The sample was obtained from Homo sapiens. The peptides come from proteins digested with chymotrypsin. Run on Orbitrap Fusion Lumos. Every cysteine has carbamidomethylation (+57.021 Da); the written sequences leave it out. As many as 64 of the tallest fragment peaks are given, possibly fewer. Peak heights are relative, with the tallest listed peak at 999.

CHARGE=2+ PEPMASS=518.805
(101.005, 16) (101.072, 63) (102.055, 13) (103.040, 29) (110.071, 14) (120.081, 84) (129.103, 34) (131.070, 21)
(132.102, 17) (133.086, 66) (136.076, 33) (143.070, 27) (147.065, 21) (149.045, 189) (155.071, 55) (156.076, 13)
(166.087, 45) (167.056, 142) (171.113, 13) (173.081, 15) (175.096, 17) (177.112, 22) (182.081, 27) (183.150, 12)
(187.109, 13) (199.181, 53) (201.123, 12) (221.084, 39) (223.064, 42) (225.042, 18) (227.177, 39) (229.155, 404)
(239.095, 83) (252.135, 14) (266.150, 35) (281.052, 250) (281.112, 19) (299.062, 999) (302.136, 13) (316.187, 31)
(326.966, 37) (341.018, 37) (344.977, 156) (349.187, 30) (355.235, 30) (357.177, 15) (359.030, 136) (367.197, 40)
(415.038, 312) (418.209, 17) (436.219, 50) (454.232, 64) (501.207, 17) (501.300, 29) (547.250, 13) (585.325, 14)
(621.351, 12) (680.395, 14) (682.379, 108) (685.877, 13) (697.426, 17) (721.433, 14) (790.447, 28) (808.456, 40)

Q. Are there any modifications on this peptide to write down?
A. Nope.

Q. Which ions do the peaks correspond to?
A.
101.072 → imm(Q)
132.102 → y1
199.181 → a2
227.177 → b2
229.155 → y2
316.187 → y3
355.235 → b3
585.325 → y6
682.379 → y7
790.447 → b8-H2O
808.456 → b8

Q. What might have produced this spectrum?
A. LLQPPATSPL
Match confidence: 99%
Next best: nothing close

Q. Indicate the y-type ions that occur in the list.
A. y1, y2, y3, y6 and y7.

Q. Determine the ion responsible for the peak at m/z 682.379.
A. For m/z 682.379, the assignment is y7: the last 7 residues (PPATSPL), charge 1+.